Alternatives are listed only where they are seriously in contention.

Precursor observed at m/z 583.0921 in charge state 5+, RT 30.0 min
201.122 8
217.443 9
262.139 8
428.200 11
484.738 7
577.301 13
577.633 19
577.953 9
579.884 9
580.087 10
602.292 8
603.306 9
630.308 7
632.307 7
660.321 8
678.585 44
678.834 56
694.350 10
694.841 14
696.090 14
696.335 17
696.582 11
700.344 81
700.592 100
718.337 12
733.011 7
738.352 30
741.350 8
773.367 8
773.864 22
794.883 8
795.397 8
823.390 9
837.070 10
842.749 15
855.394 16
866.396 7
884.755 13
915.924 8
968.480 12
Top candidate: LSGQDVERGTFSHRHHVLHDQNVDK (probable)
PTMs: none | Precursor error: +0.3 ppm | Backbone bonds with an ion: 7 of 24 | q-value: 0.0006 | Measured neutral mass: 2910.424 Da | Stretches of unproven order: L1-S2, G3-Q4, D5-V17, Q21-V23, D24-K25
Explained peaks:
201.122 8 b(2)
217.443 9 ?
262.139 8 y(2)
428.200 11 y(7)++
484.738 7 y(8)++
577.301 13 ?
577.633 19 ?
577.953 9 ?
579.884 9 ?
580.087 10 ?
602.292 8 ?
603.306 9 y(5)
630.308 7 b(12)-H2O++
632.307 7 ?
660.321 8 ?
678.585 44 ?
678.834 56 ?
694.350 10 ?
694.841 14 ?
696.090 14 ?
696.335 17 ?
696.582 11 ?
700.344 81 ?
700.592 100 ?
718.337 12 y(6)
733.011 7 ?
738.352 30 ?
741.350 8 ?
773.367 8 ?
773.864 22 ?
794.883 8 ?
795.397 8 ?
823.390 9 ?
837.070 10 ?
842.749 15 y(21)+++
855.394 16 y(7)
866.396 7 ?
884.755 13 ?
915.924 8 ?
968.480 12 y(8)

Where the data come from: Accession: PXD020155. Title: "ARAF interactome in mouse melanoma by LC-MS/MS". In terms of species, the sample is from Mus musculus. Conditions of this sample: strain: NRAS-mutated mouse melanoma cells; material: cultured melanoma cells; medium: HAM F-12 with 10% fetal bovine serum; extract: anti-ARAF immunoprecipitation, on-bead tryptic digest. Proteolysis was carried out with trypsin. Instrument: Q Exactive HF-X (fragmentation by HCD).